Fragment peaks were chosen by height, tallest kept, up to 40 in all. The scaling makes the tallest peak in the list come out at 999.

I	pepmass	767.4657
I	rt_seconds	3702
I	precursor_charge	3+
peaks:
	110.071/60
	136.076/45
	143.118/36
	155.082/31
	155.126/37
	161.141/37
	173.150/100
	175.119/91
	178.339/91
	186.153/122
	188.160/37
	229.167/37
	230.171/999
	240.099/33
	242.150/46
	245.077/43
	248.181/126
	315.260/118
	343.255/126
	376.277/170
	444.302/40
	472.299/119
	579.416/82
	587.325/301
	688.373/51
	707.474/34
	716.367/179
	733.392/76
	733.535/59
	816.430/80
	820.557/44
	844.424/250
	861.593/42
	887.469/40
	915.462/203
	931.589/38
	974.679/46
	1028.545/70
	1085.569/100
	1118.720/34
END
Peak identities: 230.171 tag ion | 242.150 internal IQ | 245.077 internal ED | 315.260 a1 | 343.255 b1 | 376.277 y1 | 444.302 a2 | 472.299 b2 | 587.325 b3 | 688.373 a4 | 716.367 b4 | 733.535 y2 | 816.430 a5 | 844.424 b5 | 861.593 y3 | 887.469 a6 | 915.462 b6 | 974.679 y4 | 1028.545 b7 | 1085.569 b8
Candidate: (+229.16)-IEDEQALGIQLQK(+229.16)K(+229.16)
Certainty: 99%
Other contenders: -
Chemical formula: C94[13C]12H181N22[15N]3O30
Calculated mass: 2299.3720 Da
Mass error: +1.4 ppm
Intensity explained: 72%
Bonds covered: 12 of 13
Protein: Myosin-2 (MYH2, Q9UKX2)
Position in protein: 1100-1113
Taxon: Homo sapiens
Measured neutral mass: 2299.375 Da
Order not fixed by the main ion series: I9-Q10

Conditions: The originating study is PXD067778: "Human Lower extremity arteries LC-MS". This sample is of Homo sapiens origin. The sample: material: lower extremity artery. For digestion, trypsin was used. Acquisition: HCD on TripleTOF 5600.